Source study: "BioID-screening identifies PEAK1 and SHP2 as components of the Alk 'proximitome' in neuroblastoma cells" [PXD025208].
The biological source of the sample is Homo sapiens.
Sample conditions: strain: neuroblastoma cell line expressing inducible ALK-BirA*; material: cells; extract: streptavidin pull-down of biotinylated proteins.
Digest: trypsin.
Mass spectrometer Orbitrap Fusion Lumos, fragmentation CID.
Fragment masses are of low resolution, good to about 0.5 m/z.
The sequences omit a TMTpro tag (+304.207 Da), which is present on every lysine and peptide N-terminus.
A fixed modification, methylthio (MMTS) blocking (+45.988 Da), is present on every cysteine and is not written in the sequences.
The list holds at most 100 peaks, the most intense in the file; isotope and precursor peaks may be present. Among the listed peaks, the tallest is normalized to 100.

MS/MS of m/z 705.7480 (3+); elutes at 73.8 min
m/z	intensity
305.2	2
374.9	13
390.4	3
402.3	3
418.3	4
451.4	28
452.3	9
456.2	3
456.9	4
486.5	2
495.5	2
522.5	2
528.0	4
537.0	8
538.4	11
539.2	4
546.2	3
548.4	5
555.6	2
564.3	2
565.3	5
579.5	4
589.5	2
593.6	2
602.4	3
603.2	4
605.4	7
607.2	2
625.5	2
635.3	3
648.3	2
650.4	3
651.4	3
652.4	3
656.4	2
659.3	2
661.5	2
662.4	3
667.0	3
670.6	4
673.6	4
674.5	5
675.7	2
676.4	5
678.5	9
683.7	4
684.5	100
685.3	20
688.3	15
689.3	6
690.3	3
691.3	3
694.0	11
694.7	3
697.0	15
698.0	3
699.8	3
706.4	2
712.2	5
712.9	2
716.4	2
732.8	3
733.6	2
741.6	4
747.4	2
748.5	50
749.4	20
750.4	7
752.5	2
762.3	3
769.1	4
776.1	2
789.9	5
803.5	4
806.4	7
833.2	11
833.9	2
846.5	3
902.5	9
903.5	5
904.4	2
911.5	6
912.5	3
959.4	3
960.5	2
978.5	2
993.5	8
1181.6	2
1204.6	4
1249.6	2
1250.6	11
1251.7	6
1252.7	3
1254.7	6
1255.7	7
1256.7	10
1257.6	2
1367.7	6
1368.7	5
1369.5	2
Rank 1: NSIALVSTNYPLSK 99%
Mass error: -0.5 ppm | Intensity explained: 47% | Bonds covered: 6 of 13 | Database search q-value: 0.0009 | Organism: Homo sapiens | Precursor neutral mass: 2114.222 Da
Assignments: 374.9 (y4++), 451.4 (y1), 452.3 (y1 isotope), 537.0 (b8-H2O++), 538.4 (y2), 539.2 (y2 isotope), 684.5 (b10++), 748.5 (y4), 749.4 (y4 isotope), 803.5 (b5), 833.2 (b13++), 902.5 (b6), 903.5 (b6 isotope), 911.5 (y5), 912.5 (y5 isotope), 1204.6 (b9), 1367.7 (b10), 1368.7 (b10 isotope)